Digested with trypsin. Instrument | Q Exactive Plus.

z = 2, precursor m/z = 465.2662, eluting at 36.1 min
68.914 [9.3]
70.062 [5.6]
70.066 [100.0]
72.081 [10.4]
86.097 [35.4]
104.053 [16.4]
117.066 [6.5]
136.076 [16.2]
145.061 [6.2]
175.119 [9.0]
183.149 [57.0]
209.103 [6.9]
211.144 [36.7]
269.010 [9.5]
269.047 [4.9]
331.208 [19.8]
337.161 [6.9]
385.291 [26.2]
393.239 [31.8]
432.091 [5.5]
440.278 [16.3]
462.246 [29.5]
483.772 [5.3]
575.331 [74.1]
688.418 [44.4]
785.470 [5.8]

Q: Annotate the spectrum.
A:
  175.119 y1 +R
  331.208 y3 +GV
  462.246 y4 +M
  575.331 y5 +L
  688.418 y6 +L
  785.470 y7 +P
  393.239 y7++
  145.061 b2 +GS
  117.066 a2
  183.149 int. PL-CO
  211.144 int. PL
  70.066 imm P
  72.081 imm V
  86.097 imm L/I
  104.053 imm M

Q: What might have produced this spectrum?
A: GSPLLMGVR [confident]

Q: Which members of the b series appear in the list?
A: b2.

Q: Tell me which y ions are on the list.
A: y1, y3, y4, y5, y6 and y7.

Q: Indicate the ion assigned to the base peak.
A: m/z 70.066 is due to imm P, that is, the immonium ion of proline.